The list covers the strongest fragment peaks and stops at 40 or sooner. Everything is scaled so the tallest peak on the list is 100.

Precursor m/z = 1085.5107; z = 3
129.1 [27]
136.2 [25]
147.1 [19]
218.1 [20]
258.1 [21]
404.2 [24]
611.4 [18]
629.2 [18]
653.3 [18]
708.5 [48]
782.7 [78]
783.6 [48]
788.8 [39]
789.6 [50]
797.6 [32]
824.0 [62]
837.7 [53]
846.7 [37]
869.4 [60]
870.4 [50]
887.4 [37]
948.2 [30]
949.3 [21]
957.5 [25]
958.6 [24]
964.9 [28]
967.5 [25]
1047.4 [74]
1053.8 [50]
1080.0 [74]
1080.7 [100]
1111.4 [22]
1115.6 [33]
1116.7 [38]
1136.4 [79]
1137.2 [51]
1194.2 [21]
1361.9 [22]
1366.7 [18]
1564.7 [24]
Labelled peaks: y1 (147.1), y2 (218.1), y4 (404.2), y8 (957.5), y10 (1115.6), y14 2+ (782.7), y22 2+ (1136.4), y25 2+ (1361.9), b2 (258.1), b15 2+ (846.7), y1-H2O (129.1), b5-NH3 (653.3), b15-H3PO4 2+ (797.6), b15-H2O 2+ (837.7), y27-H3PO4 3+ or b7-NH3 (967.5), Imm-Y (136.2)
First choice: QEFQHFS[Phospho]PPKGASGIPTSYSAYYNISVAK
Reliability: weak, 40%
Lower-ranked matches: QEFQHFSPPKGAS[Phospho]GIPTSYSAYYNISVAK - very weak, 25%
Same sequence; the site is what is uncertain.

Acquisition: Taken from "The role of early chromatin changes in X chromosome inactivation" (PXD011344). Sample: Mus musculus. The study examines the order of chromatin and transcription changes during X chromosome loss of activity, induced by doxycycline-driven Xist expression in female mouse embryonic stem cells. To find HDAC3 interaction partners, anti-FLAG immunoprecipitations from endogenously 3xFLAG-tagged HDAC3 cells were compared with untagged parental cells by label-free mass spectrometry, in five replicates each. For digestion, trypsin was used. Mass spectrometer Orbitrap Fusion, fragmentation HCD. The fragment scans are low resolution (about ±0.5 m/z).